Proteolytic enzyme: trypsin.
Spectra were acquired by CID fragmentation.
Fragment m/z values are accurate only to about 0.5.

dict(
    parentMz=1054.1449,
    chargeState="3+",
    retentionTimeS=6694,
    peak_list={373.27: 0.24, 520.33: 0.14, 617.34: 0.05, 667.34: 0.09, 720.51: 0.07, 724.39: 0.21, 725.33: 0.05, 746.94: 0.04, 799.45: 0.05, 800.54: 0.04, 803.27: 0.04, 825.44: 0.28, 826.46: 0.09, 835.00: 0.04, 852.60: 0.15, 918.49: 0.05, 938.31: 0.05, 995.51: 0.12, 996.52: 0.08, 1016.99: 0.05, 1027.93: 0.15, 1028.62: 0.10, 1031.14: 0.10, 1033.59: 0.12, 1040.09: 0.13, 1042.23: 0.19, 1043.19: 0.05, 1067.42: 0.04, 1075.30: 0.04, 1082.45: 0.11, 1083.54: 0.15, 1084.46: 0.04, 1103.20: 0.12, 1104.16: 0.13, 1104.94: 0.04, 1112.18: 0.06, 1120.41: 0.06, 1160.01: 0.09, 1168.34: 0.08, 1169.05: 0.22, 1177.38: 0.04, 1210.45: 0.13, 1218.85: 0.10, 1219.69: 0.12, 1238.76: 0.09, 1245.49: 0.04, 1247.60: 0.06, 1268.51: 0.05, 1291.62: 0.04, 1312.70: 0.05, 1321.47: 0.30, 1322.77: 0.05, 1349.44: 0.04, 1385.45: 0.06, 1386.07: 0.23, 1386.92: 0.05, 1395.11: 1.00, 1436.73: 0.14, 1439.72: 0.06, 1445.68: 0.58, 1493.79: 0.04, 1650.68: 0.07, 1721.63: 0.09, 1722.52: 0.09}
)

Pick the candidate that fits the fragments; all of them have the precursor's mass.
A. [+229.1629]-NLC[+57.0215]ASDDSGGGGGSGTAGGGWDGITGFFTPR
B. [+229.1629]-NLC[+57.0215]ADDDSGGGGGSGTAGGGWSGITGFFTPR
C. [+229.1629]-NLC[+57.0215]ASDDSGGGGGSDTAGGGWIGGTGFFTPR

[+229.1629]-NLC[+57.0215]ADDDSGGGGGSGTAGGGWSGITGFFTPR, option B.

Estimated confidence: very high
Ions assigned:
ion	m/z
y3	373.27
y4	520.33
b3	617.34
y5	667.34
y14^2	720.51
y6	724.39
y6 iso1	725.33
b5	803.27
y7	825.44
y7 iso1	826.46
y17^2	835.00
b17-H2O^2	852.60
y9	995.51
y9 iso1	996.52
b21-H2O^2	1031.14
b7	1033.59
b21^2	1040.09
y10	1082.45
b22^2	1083.54
b23-H2O^2	1103.20
b23^2	1112.18
b8	1120.41
b24^2	1168.34
b9	1177.38
b25^2	1218.85
b26-H2O^2	1238.76
b26^2	1247.60
y11	1268.51
b11	1291.62
b27^2	1321.47
y14	1439.72
b16	1650.68
b17	1721.63
b17 iso1	1722.52